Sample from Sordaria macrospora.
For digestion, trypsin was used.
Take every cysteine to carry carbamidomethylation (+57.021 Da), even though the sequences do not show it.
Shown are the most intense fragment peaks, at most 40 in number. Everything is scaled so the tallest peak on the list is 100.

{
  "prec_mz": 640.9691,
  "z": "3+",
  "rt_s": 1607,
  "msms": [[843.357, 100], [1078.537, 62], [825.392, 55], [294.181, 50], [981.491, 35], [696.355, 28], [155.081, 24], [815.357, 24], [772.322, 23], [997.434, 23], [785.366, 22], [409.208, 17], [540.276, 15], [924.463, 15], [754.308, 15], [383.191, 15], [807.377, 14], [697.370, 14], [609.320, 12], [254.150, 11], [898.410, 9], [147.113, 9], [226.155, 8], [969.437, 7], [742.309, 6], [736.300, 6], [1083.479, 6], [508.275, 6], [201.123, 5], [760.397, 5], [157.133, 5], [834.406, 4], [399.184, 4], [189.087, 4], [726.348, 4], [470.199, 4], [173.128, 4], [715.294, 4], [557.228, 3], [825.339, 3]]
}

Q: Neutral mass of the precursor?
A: 1919.885 Da [(m/z − 1.00728) × 3].

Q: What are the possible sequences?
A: TSGSHSGTGAPGVESTVDFK
Confidence: very high

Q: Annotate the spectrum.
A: 147.113 (y1), 155.081 (internal-PG), 173.128 (internal-TV-CO), 189.087 (b2), 201.123 (internal-TV), 254.150 (internal-PGV), 294.181 (y2), 383.191 (internal-PGVE), 409.208 (y3), 470.199 (b5), 508.275 (y4), 557.228 (b6), 609.320 (y5), 696.355 (y6), 715.294 (b8), 726.348 (y15^2), 754.308 (b9-H2O), 772.322 (b9), 807.377 (y7-H2O), 815.357 (a10), 825.339 (b10-H2O), 825.392 (y7), 843.357 (b10), 924.463 (y8), 969.437 (a12), 981.491 (y9), 997.434 (b12), 1078.537 (y10)

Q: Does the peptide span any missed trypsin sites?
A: No.